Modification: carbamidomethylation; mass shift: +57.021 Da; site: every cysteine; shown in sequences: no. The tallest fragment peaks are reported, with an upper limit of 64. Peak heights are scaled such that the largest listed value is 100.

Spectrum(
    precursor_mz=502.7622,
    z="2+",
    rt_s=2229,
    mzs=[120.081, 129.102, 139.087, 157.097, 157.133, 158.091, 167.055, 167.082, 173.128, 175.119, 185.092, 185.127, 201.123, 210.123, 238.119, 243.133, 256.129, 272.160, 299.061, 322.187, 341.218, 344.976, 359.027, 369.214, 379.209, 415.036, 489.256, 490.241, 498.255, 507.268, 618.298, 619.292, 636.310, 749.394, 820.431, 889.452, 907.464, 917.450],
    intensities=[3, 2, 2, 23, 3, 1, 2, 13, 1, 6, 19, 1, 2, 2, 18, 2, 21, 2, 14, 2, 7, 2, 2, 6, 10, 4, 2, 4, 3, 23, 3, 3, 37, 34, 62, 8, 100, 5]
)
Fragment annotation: 175.119 -> y1 +R | 322.187 -> y2 +F | 379.209 -> y3 +G | 507.268 -> y4 +Q | 636.310 -> y5 +E | 749.394 -> y6 +L | 820.431 -> y7 +A | 907.464 -> y8 +S | 185.092 -> b2 +PS | 256.129 -> b3 +A | 369.214 -> b4 +L | 498.255 -> b5 +E | 158.091 -> y1-NH3 | 489.256 -> y4-H2O | 490.241 -> y4-NH3 | 618.298 -> y5-H2O | 889.452 -> y8-H2O | 167.082 -> b2-H2O | 238.119 -> b3-H2O | 157.097 -> a2 | 341.218 -> a4 | 157.133 -> internal AL-CO | 185.127 -> internal AL | 243.133 -> internal LE | 272.160 -> internal SAL | 120.081 -> F immonium
Likeliest peptide: PSALEQGFR, 0.99
Modifications: none
Formula: C44H69N13O14
Calculated monoisotopic mass: 1003.5087 Da
Precursor mass error: +1.1 ppm
Bond coverage: 8 of 8
Species: Homo sapiens
Measured neutral mass: 1003.510 Da

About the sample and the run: This sample is of Homo sapiens origin. Fragmentation type: HCD.